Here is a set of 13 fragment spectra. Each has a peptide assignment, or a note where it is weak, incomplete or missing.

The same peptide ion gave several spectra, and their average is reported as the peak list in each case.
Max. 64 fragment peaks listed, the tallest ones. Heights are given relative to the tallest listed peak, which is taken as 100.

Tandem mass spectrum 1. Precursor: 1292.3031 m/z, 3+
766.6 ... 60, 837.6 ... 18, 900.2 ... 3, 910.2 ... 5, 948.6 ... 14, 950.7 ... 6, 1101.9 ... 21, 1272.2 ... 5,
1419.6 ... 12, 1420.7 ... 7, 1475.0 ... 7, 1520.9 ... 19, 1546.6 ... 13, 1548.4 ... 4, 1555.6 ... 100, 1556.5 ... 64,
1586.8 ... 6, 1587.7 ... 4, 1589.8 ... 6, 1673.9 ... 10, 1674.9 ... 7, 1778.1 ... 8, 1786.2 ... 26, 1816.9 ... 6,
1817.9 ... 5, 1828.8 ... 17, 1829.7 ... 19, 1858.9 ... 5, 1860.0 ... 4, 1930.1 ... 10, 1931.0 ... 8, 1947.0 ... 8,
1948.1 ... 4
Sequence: [iTRAQ8plex]-GVNEQDYGHDVANIISNASC[Carbamidomethyl]TTNC[Carbamidomethyl]LAPFAK[iTRAQ8plex]
Estimated confidence: 90%
Other contenders: none in contention
Modifications: an iTRAQ 8-plex tag on the N-terminus, carbamidomethylation on C20, carbamidomethylation on C24 and an iTRAQ 8-plex tag on K30
Monoisotopic mass: 3873.8875 Da
Source protein: Glyceraldehyde-3-phosphate dehydrogenase GAPB, chloroplastic (GAPB, P25857)
Annotated peaks: 766.6 (y4) | 837.6 (y5) | 950.7 (y6) | 1586.8 (y11) | 1673.9 (y12) | 1858.9 (y14) | 1419.6 (b10) | 1589.8 (b12) | 1816.9 (b14) | 1930.1 (b15) | 1101.9 (b18²⁺) | 1555.6 (b26²⁺) | 1546.6 (b26-H2O²⁺) | 1420.7 (b10 M+1) | 1587.7 (y11 M+1) | 1674.9 (y12 M+1) | 1817.9 (b14 M+1) | 1860.0 (y14 M+1) | 1931.0 (b15 M+1)

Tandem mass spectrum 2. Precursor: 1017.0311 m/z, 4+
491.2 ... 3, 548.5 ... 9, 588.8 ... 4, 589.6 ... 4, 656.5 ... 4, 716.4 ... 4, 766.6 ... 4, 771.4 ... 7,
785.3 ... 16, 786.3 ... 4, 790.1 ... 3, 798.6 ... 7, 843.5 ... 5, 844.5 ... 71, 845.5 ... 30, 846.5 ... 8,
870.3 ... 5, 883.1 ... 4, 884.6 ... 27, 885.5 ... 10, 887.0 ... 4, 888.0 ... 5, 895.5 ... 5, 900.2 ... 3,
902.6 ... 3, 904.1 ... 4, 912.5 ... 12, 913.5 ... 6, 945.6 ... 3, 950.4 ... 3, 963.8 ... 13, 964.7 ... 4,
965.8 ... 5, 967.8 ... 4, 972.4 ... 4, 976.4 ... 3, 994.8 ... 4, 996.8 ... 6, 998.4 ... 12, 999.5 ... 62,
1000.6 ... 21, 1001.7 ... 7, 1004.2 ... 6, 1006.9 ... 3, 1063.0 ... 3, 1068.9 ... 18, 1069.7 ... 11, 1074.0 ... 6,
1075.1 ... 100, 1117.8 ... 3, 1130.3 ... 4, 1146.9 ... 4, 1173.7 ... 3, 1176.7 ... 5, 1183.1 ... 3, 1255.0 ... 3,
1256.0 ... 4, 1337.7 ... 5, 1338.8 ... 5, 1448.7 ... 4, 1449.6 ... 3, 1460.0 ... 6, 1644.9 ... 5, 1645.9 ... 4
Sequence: [iTRAQ8plex]-TNPVQPPPPPPPPSVPSTEAPVTANDPNDSQSPK[iTRAQ8plex]
Estimated confidence: 60%
Other contenders: something else, probability 40%
Annotated peaks: 548.5 (y2) | 1176.7 (y8) | 1130.3 (y19²⁺) | 716.4 (b4) | 844.5 (b5) | 845.5 (b5 M+1)

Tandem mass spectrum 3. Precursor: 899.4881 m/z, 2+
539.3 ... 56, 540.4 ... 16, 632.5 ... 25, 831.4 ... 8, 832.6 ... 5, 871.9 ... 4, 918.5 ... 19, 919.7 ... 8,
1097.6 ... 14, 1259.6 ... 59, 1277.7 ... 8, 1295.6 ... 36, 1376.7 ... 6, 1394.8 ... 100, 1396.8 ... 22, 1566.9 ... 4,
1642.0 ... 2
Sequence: [iTRAQ8plex]-VVETFSEYPPLGR
Estimated confidence: 99%
Other contenders: none in contention
Modifications: an iTRAQ 8-plex tag on the N-terminus
Monoisotopic mass: 1796.9616 Da
Annotated peaks: 539.3 (y5) | 831.4 (y7) | 918.5 (y8) | 1295.6 (y11) | 1394.8 (y12) | 632.5 (b3) | 1259.6 (b8) | 1566.9 (b11) | 1277.7 (y11-H2O) | 1376.7 (y12-H2O) | 540.4 (y5 M+1) | 832.6 (y7 M+1)

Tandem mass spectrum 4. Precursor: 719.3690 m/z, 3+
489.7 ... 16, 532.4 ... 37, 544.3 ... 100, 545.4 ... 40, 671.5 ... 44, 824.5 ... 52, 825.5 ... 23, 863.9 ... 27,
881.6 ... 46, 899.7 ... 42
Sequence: [iTRAQ8plex]-NLYEGPLDDQYANAIR
Estimated confidence: 90%
Other contenders: none in contention
Modifications: an iTRAQ 8-plex tag on the N-terminus
Monoisotopic mass: 2155.0853 Da
Source protein: Elongation factor 2 (LOS1, Q9ASR1)
Annotated peaks: 544.3 (y5) | 532.4 (b2) | 824.5 (b4) | 881.6 (b5) | 489.7 (b6²⁺) | 899.7 (b13²⁺) | 545.4 (y5 M+1) | 825.5 (b4 M+1)

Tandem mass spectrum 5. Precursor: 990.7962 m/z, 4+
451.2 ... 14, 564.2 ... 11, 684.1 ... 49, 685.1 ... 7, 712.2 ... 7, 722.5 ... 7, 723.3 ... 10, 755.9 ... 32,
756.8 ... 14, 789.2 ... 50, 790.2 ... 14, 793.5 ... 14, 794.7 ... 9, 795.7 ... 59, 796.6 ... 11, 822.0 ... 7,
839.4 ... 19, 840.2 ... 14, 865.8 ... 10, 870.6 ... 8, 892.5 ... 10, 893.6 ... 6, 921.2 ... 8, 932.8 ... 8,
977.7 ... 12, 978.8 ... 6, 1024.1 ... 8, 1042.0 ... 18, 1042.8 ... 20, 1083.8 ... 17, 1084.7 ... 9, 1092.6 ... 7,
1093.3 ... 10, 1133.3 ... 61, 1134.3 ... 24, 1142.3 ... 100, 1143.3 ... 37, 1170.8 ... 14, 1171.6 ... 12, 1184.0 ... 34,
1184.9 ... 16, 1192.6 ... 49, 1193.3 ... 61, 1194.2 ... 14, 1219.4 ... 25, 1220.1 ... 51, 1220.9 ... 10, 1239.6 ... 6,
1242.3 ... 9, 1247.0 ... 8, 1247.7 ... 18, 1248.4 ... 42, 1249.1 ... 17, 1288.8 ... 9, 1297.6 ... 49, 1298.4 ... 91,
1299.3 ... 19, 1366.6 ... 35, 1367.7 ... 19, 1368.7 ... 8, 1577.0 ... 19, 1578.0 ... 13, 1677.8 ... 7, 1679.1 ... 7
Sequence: [iTRAQ8plex]-GPK[iTRAQ8plex]PGFMVEGMTLETVTPIPYDVVNDLK[iTRAQ8plex]
Estimated confidence: 99%
Other contenders: none in contention
Modifications: an iTRAQ 8-plex tag on the N-terminus, an iTRAQ 8-plex tag on K3 and an iTRAQ 8-plex tag on K28
Monoisotopic mass: 3959.1556 Da
Annotated peaks: 451.2 (y1) | 564.2 (y2) | 793.5 (y4) | 892.5 (y5) | 1366.6 (y9) | 684.1 (y9²⁺) | 1577.0 (y11) | 789.2 (y11²⁺) | 1677.8 (y12) | 839.4 (y12²⁺) | 712.2 (b8²⁺) | 870.6 (b11²⁺) | 921.2 (b12²⁺) | 977.7 (b13²⁺) | 1042.0 (b14²⁺) | 1092.6 (b15²⁺) | 1142.3 (b16²⁺) | 1297.6 (b19²⁺) | 1133.3 (b16-H2O²⁺) | 1288.8 (b19-H2O²⁺) | 1192.6 (b6 or b17²⁺) | 794.7 (y4 M+1) | 893.6 (y5 M+1) | 1367.7 (y9 M+1) | 1578.0 (y11 M+1)

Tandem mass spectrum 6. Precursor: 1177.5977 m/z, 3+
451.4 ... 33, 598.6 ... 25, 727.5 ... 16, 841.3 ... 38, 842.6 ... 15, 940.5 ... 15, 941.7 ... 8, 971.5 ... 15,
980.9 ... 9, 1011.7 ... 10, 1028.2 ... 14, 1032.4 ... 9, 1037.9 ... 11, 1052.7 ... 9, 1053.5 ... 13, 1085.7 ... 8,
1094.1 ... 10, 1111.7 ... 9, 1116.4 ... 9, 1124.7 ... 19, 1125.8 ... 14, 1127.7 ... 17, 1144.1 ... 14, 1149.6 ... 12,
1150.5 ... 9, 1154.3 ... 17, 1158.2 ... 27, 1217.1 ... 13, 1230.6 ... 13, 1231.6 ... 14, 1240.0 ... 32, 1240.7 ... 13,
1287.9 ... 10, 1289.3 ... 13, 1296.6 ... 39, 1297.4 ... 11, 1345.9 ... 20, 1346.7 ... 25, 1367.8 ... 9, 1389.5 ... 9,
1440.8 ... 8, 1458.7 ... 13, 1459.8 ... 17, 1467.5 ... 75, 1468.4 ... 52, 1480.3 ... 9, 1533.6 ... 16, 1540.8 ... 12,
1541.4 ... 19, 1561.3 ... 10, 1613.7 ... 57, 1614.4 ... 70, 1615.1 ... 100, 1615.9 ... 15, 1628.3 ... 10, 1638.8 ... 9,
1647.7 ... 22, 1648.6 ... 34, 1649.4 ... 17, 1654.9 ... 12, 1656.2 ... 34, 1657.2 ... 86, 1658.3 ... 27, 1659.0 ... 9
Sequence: [iTRAQ8plex]-ATNGDTFLGGEDFDNTLLEYLVNEFK[iTRAQ8plex]
Estimated confidence: 90%
Other contenders: none in contention
Modifications: an iTRAQ 8-plex tag on the N-terminus and an iTRAQ 8-plex tag on K26
Monoisotopic mass: 3529.7714 Da
Source protein: Heat shock 70 kDa protein 9, mitochondrial (HSP70-9, Q8GUM2)
Annotated peaks: 451.4 (y1) | 598.6 (y2) | 727.5 (y3) | 841.3 (y4) | 940.5 (y5) | 1053.5 (y6) | 1011.7 (b7) | 1124.7 (b8) | 1367.8 (b11) | 980.9 (b16²⁺) | 1158.2 (b19²⁺) | 1240.0 (b20²⁺) | 1296.6 (b21²⁺) | 1467.5 (b24²⁺) | 1540.8 (b25²⁺) | 1654.9 (y11-H2O) | 971.5 (b16-H2O²⁺) | 1028.2 (b17-H2O²⁺) | 1230.6 (b20-H2O²⁺) | 1345.9 (y8 or b22²⁺) | 1125.8 (b8 M+1)

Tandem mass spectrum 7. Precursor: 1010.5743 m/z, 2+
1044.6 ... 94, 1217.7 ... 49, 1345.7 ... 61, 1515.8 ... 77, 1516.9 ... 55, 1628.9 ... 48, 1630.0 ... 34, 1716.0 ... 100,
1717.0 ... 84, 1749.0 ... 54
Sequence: [iTRAQ8plex]-SLGLETAGGVMTTLIPR
Estimated confidence: 90%
Other contenders: none in contention
Modifications: an iTRAQ 8-plex tag on the N-terminus
Monoisotopic mass: 2019.1341 Da
Source protein: Heat shock 70 kDa protein 1 (HSP70-1, P22953)
Annotated peaks: 1044.6 (y10) | 1345.7 (y13) | 1515.8 (y15) | 1628.9 (y16) | 1749.0 (b15) | 1516.9 (y15 M+1) | 1630.0 (y16 M+1)

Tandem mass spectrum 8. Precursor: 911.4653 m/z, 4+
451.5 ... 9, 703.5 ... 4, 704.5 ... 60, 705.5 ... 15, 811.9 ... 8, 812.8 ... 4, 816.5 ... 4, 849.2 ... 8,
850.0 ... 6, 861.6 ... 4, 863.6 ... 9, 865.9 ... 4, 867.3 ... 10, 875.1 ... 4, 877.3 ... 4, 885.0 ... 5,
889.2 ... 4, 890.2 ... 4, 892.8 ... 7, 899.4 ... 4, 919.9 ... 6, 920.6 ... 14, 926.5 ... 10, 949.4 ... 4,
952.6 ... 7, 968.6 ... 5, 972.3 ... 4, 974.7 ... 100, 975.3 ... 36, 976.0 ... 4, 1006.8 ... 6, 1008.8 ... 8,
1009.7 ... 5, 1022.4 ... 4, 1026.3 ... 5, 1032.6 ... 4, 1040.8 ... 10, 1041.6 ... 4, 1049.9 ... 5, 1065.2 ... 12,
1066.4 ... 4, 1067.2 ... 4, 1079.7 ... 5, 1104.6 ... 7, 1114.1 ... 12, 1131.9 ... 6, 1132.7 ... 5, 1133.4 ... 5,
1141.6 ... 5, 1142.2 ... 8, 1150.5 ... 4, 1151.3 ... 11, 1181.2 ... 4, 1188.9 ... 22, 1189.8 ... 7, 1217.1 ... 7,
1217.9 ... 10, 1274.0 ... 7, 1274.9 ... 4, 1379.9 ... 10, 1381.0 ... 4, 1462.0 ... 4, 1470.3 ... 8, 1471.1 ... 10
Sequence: [iTRAQ8plex]-NNAIVC[Carbamidomethyl]NIGHFDN[Deamidated]EIDMLGLETYPGVK[iTRAQ8plex]
Estimated confidence: 50%
Other contenders: [iTRAQ8plex]-NNAIVC[Carbamidomethyl]N[Deamidated]IGHFDNEIDMLGLETYPGVK[iTRAQ8plex], probability 35%; [iTRAQ8plex]-NN[Deamidated]AIVC[Carbamidomethyl]NIGHFDNEIDMLGLETYPGVK[iTRAQ8plex], probability 5%; [iTRAQ8plex]-N[Deamidated]NAIVC[Carbamidomethyl]NIGHFDNEIDMLGLETYPGVK[iTRAQ8plex], probability 5%
The peaks do not settle the modification site.
Annotated peaks (best match): 451.5 (y1) | 704.5 (y4) | 867.3 (y5) | 968.6 (y6) | 816.5 (b5) | 952.6 (b14²⁺) | 1188.9 (b18²⁺) | 1217.1 (b19²⁺) | 1274.0 (b20²⁺) | 1470.3 (b23²⁺) | 1079.7 (y7-H2O) | 1379.9 (b22-H2O²⁺ or b10-H2O) | 705.5 (y4 M+1)

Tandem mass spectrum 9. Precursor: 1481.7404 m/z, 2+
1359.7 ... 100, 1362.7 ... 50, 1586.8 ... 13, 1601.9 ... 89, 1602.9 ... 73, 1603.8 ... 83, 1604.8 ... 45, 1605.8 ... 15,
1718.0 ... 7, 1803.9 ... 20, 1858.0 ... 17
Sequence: [iTRAQ8plex]-EQVFSTYSDNQPGVLIQVYEGER
Estimated confidence: 60%
Other contenders: something else, probability 40%
Annotated peaks: 1359.7 (y12) | 1601.9 (y14) | 1803.9 (y16) | 1603.8 (b11) | 1586.8 (b11-NH3) | 1602.9 (y14 M+1) | 1604.8 (b11 M+1)

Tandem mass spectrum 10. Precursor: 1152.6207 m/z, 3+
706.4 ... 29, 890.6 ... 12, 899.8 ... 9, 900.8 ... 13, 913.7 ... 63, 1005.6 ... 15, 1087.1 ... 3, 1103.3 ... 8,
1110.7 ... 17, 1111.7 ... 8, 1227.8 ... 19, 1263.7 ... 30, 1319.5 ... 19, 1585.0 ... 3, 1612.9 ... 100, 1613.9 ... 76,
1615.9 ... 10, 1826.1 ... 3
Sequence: [iTRAQ8plex]-TTGIVLDSGDGVSHTVPIYEGYALPHAILR
Estimated confidence: 45%
Other contenders: [iTRAQ8plex]-TTGIVLDSGDGVSHTVPIYEGFSLPHAILR, probability 10%; something else, probability 45%
Another sequence also explains some of the peaks.
Annotated peaks (best match): 706.4 (y6) | 890.6 (y8) | 1110.7 (y10) | 1612.9 (y14) | 1263.7 (b10) | 1319.5 (b23²⁺) | 1585.0 (b28²⁺) | 1826.1 (b16-H2O) | 913.7 (b16-H2O²⁺) | 1615.9 (a14) | 1111.7 (y10 M+1) | 1613.9 (y14 M+1)

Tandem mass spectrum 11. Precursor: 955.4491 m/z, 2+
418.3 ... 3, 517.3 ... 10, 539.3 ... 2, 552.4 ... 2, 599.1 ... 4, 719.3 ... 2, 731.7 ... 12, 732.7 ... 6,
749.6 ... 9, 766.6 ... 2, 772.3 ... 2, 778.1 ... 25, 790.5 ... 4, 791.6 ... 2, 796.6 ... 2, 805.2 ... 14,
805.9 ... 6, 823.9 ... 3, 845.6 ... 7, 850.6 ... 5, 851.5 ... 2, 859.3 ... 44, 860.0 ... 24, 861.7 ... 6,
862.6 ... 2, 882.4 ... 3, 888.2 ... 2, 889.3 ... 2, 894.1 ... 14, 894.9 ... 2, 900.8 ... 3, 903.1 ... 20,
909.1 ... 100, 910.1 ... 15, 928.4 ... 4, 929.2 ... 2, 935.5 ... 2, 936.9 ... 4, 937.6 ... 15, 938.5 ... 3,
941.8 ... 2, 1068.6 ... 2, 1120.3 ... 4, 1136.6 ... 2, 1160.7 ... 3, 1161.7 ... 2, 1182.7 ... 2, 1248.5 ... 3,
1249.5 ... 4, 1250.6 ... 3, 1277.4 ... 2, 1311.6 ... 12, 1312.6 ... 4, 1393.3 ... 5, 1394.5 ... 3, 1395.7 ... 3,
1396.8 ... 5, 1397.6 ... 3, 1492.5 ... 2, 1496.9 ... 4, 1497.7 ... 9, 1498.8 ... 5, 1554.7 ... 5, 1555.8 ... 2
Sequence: [iTRAQ8plex]-LVSWYDNEWGYSS
Estimated confidence: 90%
Other contenders: none in contention
Modifications: an iTRAQ 8-plex tag on the N-terminus
Monoisotopic mass: 1908.8837 Da
Annotated peaks: 599.1 (y5) | 1120.3 (y9) | 1492.5 (y12) | 418.3 (b1) | 517.3 (b2) | 790.5 (b4) | 1068.6 (b6) | 1311.6 (b8) | 1497.7 (b9) | 1554.7 (b10) | 935.5 (b5-H2O) | 791.6 (b4 M+1) | 1312.6 (b8 M+1) | 1498.8 (b9 M+1) | 1555.8 (b10 M+1)

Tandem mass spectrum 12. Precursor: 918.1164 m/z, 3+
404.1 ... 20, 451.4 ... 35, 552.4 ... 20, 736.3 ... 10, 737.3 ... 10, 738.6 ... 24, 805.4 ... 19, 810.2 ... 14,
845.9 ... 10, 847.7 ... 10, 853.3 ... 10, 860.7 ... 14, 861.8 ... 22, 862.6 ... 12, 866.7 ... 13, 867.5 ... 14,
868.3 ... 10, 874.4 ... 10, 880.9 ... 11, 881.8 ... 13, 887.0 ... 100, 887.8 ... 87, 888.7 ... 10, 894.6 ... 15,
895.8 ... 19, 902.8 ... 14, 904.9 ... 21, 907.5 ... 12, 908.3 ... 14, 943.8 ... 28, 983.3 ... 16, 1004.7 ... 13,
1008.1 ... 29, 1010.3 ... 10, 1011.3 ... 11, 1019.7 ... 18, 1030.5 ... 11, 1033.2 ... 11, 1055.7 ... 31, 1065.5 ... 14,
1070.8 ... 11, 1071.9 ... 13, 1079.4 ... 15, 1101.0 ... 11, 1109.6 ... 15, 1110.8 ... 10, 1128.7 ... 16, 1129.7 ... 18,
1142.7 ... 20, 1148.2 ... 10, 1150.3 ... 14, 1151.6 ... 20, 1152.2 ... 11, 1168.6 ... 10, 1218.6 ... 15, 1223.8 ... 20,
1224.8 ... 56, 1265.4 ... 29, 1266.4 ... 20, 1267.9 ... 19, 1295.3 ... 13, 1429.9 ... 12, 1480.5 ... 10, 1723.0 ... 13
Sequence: [iTRAQ8plex]-FIM[Oxidation]DEVYDM[Oxidation]ELYEWTK[iTRAQ8plex]
Estimated confidence: 90%
Other contenders: none in contention
Modifications: an iTRAQ 8-plex tag on the N-terminus, oxidation on M3, oxidation on M9 and an iTRAQ 8-plex tag on K16
Monoisotopic mass: 2751.3273 Da
Annotated peaks: 451.4 (y1) | 552.4 (y2) | 738.6 (y3) | 867.5 (y4) | 1030.5 (y5) | 1055.7 (b6) | 1218.6 (b7) | 805.4 (b10²⁺) | 1723.0 (b11) | 943.8 (b12²⁺) | 1008.1 (b13²⁺) | 1101.0 (b14²⁺) | 868.3 (y4 M+1)

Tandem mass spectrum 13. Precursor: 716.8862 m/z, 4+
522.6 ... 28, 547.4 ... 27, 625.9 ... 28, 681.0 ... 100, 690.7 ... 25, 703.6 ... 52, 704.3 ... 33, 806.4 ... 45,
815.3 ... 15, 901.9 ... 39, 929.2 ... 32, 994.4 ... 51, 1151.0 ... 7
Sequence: [iTRAQ8plex]-IESIDSLTNLEEIILASDGAMVAR
Estimated confidence: 60%
Other contenders: something else, probability 40%
Annotated peaks: 806.4 (y8) | 901.9 (y17²⁺) | 994.4 (b15²⁺) | 929.2 (b14-H2O²⁺) | 547.4 (y5 or b2)

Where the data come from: The sample was taken from Arabidopsis thaliana. Fragmentation type: CID. Fragment masses are of low resolution, good to about 0.5 m/z.